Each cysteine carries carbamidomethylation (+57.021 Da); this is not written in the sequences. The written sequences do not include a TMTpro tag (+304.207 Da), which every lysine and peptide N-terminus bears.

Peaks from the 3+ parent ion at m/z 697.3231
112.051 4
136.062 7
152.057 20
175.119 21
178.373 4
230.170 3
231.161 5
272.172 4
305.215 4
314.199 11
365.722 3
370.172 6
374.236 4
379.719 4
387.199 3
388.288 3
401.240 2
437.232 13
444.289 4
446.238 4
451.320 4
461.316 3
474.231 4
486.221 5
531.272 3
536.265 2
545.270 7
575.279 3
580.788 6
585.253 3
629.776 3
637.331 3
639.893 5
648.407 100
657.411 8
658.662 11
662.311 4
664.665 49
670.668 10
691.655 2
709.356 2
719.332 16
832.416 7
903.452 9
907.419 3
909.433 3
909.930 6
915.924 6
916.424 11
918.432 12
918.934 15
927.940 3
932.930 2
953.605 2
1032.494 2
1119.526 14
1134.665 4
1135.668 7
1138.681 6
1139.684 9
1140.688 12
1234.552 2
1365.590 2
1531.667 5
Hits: {"RPS[Phospho]MDSEALGSTSPDR": "99%"}
Mods: phosphorylation on S3 | Elemental formula: C75[13C]7H138N23[15N]2O34PS | Calculated mass: 2088.9472 Da | Bond coverage: 13 of 15 | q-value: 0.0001 | Organism: Mus musculus | Observed mass: 2088.947 Da | Order not fixed by the main ion series: P2-S3, P14-D15
Fragment matches:
112.051 4 unknown
136.062 7 unknown
152.057 20 unknown
175.119 21 y1
178.373 4 unknown
230.170 3 unknown
231.161 5 b1^2+
272.172 4 unknown
305.215 4 intact tag
314.199 11 b3-H3PO4^2+
365.722 3 unknown
370.172 6 y3-NH3
374.236 4 unknown
379.719 4 b4-H3PO4^2+
387.199 3 y3
388.288 3 unknown
401.240 2 unknown
437.232 13 b5-H3PO4^2+
444.289 4 unknown
446.238 4 unknown
451.320 4 unknown
461.316 3 b1
474.231 4 y4
486.221 5 b5^2+
531.272 3 unknown
536.265 2 unknown
545.270 7 b7-H3PO4^2+
575.279 3 y5
580.788 6 b8-H3PO4^2+
585.253 3 b7-H2O^2+
629.776 3 b8^2+
637.331 3 b9-H3PO4^2+
639.893 5 unknown
648.407 100 unknown
657.411 8 unknown
658.662 11 unknown
662.311 4 y6
664.665 49 p-H3PO4^3+
670.668 10 unknown
691.655 2 unknown
709.356 2 b11-H3PO4^2+
719.332 16 y7
832.416 7 y8
903.452 9 y9
907.419 3 unknown
909.433 3 b15-H3PO4^2+
909.930 6 b15-H3PO4^2+ M+1
915.924 6 unknown
916.424 11 unknown
918.432 12 unknown
918.934 15 unknown
927.940 3 unknown
932.930 2 unknown
953.605 2 unknown
1032.494 2 y10
1119.526 14 y11
1134.665 4 unknown
1135.668 7 unknown
1138.681 6 unknown
1139.684 9 unknown
1140.688 12 unknown
1234.552 2 y12
1365.590 2 y13
1531.667 5 y15-H3PO4

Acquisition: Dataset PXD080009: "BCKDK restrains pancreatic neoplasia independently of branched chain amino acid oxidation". Species sampled: Mus musculus. Sample conditions: material: pancreas tissue; extract: phosphopeptide enrichment (Fe-NTA). Enzyme used for proteolysis: trypsin. Mass spectrometer: Orbitrap Fusion Lumos. Fragmentation method: HCD.